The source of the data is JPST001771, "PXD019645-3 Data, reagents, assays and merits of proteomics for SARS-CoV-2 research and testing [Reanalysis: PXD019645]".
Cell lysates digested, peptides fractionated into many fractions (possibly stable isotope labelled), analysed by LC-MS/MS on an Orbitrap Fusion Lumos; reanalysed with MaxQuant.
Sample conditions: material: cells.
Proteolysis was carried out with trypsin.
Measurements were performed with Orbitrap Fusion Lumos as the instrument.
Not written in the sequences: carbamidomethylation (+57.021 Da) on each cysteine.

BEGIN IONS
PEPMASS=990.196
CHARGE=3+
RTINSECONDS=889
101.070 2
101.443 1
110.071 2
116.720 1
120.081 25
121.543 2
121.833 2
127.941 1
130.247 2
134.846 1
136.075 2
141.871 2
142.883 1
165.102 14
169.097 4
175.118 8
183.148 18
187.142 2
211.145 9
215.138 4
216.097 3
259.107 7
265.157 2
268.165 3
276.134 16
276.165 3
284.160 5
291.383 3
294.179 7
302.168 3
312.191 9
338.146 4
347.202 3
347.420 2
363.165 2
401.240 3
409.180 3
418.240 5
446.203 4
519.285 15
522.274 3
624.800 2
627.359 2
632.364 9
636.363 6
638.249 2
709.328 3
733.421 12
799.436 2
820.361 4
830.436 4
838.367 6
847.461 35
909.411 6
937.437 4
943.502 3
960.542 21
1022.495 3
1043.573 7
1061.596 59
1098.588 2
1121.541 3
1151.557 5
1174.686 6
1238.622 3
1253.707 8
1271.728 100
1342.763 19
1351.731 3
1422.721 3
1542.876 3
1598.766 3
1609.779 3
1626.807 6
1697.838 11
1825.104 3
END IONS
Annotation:
* 175.118 = y1
* 276.165 = y2
* 347.202 = y3
* 418.240 = y4
* 519.285 = y5
* 632.364 = y6
* 733.421 = y7
* 847.461 = y8
* 960.542 = y9
* 1061.596 = y10
* 1174.686 = y11
* 1271.728 = y12
* 636.363 = y12²⁺
* 1342.763 = y13
* 1542.876 = y15
* 276.134 = b2
* 363.165 = b3
* 1626.807 = b15
* 1697.838 = b16
* 165.102 = y3-H2O²⁺
* 830.436 = y8-NH3
* 1043.573 = y10-H2O
* 1253.707 = y12-H2O
* 627.359 = y12-H2O²⁺
* 259.107 = b2-NH3
* 446.203 = b4-H2O
* 1609.779 = b15-NH3
* 169.097 = int. AP
* 183.148 = int. PI-CO
* 187.142 = int. TL-CO
* 211.145 = int. PI
* 215.138 = int. TL
* 216.097 = int. QS
* 284.160 = int. STL-H2O
* 294.179 = int. PIT-H2O
* 302.168 = int. STL
* 312.191 = int. PIT
* 338.146 = int. AEH
* 401.240 = int. STLV
* 409.180 = int. AEHA
* 101.070 = immonium Q
* 110.071 = immonium H
* 120.081 = immonium F
First choice: FQSTLVIAEHANDSLAPITLNTITAATR, 99%
Modified residues: none; Molecular formula: C130H214N36O43; Calculated monoisotopic mass: 2967.5665 Da; Matched intensity: 85%; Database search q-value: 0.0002; Residues whose order the peaks leave open: F1-Q2, T4-D13, S14-L15